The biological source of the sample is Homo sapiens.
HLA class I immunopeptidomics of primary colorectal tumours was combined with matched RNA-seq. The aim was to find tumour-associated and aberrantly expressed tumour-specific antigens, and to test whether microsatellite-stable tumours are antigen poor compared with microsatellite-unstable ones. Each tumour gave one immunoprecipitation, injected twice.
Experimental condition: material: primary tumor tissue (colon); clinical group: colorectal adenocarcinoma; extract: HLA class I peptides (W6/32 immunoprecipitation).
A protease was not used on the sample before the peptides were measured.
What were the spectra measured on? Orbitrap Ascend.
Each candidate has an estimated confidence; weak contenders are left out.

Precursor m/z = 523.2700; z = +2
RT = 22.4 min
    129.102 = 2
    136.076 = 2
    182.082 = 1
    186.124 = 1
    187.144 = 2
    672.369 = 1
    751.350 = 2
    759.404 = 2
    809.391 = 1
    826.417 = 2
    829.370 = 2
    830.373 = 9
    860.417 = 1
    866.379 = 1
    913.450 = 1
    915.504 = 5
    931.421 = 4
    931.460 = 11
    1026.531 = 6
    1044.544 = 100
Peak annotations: y1 = 182.082, y7 = 860.417, b2 = 186.124, b7-H2O = 759.404, imm(Y) = 136.076
Hits:
1. GKTFSQKSY [moderate, 65%]
2. anything else [very weak, 35%]
Neutral mass: 1044.525 Da
Probable second peptide in the scan: ERSPRAESL, 2+, precursor 522.78. Ions: y6 = 672.369, b7 = 826.417, b8 = 913.450, y8 = 915.504